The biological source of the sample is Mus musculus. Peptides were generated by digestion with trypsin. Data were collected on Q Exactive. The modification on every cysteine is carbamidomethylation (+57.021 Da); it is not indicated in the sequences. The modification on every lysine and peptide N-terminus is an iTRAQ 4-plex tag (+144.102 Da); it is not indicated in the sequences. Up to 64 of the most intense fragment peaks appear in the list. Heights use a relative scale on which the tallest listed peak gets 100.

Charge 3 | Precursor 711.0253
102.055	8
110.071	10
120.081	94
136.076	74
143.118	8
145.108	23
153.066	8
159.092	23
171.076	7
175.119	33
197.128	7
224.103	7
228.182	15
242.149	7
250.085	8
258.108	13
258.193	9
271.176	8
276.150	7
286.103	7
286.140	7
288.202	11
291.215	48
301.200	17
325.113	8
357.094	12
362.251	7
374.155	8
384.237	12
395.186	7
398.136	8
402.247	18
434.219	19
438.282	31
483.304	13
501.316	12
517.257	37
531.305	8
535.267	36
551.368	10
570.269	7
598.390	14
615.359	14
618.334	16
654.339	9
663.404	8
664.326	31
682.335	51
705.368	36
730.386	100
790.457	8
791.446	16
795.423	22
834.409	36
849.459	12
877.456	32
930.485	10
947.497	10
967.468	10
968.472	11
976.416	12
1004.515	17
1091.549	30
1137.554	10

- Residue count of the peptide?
  Residues: 18.

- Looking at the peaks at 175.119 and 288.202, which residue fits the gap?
  The observed gap, 113.083, agrees with the residue mass of leucine or isoleucine (L/I), 113.084.

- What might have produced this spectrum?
  GLSVNDFYSGLESSGWLR, confident

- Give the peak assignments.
  - 102.055: imm(E)
- 120.081: imm(F)
- 136.076: imm(Y)
- 145.108: intact tag
- 159.092: imm(W)
- 175.119: y1
- 271.176: y2-NH3
- 288.202: y2
- 384.237: b3-H2O
- 402.247: b3
- 483.304: b4-H2O
- 501.316: b4
- 531.305: y4
- 615.359: b5
- 618.334: y5
- 705.368: y6
- 730.386: b6
- 834.409: y7
- 849.459: a7
- 877.456: b7
- 947.497: y8
- 1004.515: y9
- 1091.549: y10

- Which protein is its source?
  Phosphatidylinositol-3,5-bisphosphate 3-phosphatase MTMR6 (Mtmr6, Q8VE11), residues 292 to 309.

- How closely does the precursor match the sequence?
  The error is +1.7 ppm relative to the theoretical m/z of 711.0241.

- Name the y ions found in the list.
  y1, y2, y4, y5, y6, y7, y8, y9 and y10.

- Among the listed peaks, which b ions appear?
  b3, b4, b5, b6 and b7.